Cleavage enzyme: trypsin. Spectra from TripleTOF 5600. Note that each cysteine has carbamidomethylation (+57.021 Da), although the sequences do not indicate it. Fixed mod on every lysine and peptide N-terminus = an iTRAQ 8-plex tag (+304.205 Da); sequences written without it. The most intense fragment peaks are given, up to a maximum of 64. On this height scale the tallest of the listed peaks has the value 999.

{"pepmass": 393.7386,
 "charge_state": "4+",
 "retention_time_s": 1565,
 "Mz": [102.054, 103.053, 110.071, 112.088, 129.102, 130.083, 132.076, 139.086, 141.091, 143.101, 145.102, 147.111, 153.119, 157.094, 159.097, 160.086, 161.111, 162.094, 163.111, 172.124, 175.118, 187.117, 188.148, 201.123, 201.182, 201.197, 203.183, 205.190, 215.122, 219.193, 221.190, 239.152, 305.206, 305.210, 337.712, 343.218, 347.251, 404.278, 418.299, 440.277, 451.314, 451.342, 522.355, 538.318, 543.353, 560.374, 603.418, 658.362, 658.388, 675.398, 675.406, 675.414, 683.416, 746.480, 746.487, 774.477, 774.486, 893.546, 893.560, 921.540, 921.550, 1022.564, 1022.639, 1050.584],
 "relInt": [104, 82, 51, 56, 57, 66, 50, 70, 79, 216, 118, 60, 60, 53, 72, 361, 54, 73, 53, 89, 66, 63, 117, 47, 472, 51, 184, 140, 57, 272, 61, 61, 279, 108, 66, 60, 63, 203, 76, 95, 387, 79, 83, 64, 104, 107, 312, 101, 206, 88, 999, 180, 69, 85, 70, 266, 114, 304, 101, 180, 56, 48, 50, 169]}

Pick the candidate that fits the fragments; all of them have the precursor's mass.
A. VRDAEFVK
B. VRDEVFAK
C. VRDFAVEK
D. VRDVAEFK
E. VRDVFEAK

Candidate E. Series b and y, matched ions: 5 for A, 6 for B, 4 for C, 5 for D and 8 for E.

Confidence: almost certain
Assigned peaks: 102.054: immonium E | 305.210: intact tag | 404.278: b1 | 451.314: y1 | 522.355: y2 | 543.353: b2-NH3 | 560.374: b2 | 658.388: b3-NH3 | 675.406: b3 | 746.480: a4 | 774.477: b4 | 893.546: a5 | 921.550: b5 | 1050.584: b6